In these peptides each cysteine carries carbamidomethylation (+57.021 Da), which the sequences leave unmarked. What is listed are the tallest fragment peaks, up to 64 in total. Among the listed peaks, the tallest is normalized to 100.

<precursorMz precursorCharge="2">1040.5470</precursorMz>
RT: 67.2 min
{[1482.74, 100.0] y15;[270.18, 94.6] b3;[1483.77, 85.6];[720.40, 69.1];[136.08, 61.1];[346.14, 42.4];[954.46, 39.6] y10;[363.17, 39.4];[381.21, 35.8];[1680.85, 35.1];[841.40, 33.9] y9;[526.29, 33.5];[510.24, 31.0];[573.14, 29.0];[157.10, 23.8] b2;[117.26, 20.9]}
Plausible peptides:
1. GVIMPVPAFNVINGGSHAGNK with an M+1 precursor, 0.90
Formula: C92H147N27O26S
Calculated monoisotopic mass: 2078.0731 Da
Bonds covered: 5 of 20
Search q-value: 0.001
Precursor neutral mass: 2079.079 Da (M+1 peak)
Order not shown by the fragments: G1-V2, M4-V6, P7-V11, N13-K21

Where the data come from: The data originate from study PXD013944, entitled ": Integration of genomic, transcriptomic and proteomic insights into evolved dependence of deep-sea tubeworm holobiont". The sample: organism: Paraescarpia echinospica with endosymbiont; material: trophosome; setting: deep-sea cold seep. Proteolysis: trypsin. Which instrument? LTQ Orbitrap.